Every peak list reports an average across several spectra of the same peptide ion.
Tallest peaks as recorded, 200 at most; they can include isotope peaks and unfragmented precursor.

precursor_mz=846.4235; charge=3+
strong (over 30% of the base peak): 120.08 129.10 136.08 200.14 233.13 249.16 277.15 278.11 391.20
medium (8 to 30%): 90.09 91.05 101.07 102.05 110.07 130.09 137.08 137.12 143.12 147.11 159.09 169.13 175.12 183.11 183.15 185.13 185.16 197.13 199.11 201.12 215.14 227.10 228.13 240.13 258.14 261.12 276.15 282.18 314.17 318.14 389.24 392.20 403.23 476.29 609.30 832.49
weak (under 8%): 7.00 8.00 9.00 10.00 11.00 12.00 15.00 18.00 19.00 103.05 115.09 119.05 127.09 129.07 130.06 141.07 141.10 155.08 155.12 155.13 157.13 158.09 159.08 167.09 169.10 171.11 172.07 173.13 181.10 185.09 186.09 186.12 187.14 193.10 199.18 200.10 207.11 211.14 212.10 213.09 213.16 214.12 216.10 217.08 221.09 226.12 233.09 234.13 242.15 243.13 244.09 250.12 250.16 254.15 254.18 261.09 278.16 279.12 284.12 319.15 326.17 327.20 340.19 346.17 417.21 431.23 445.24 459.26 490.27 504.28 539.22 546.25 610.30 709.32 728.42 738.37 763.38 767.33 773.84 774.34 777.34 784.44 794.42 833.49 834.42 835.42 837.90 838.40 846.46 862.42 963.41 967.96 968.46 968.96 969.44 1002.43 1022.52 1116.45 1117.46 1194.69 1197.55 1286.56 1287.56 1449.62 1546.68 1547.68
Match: LYNIVPYGIDATGH[Carbamidomethyl]IDYADLEK - likely, 65%; or LYNIVPYGIDATGHID[Carbamidomethyl]YADLEK - long shot, 15%; or something else - long shot, 20%
Source protein: Serine hydroxymethyltransferase (glyA, P0A825)
Position in protein: 139-160
Species: Escherichia coli
Interpreted peaks, taking the likeliest candidate: Imm-E = 102.05; Imm-H = 110.07; y1-H2O = 129.10; y1-NH3 = 130.09; Imm-Y = 136.08; Imm-Y+i = 137.08; y1 = 147.11; a2 = 249.16; a2+i = 250.16; y2-H2O = 258.14; y2 = 276.15; b2 = 277.15; b2+i = 278.16; internal-PYG = 318.14; internal-PYG+i = 319.15; internal-NIV = 327.20; y3 = 389.24; b3 = 391.20; b3+i = 392.20; internal-VPYG = 417.21; internal-PYGI = 431.23; a4 = 476.29; internal-YNIV = 490.27; b4 = 504.28; internal-PYGID = 546.25; y10²⁺ = 609.30; y6 = 738.37; b15-NH3²⁺ = 834.42; y15²⁺ = 837.90; y15²⁺+i = 838.40; y17²⁺ = 967.96; y17²⁺+i = 968.46; y17²⁺+2i = 968.96

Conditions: The sample originates from Escherichia coli. Which fragmentation method? HCD.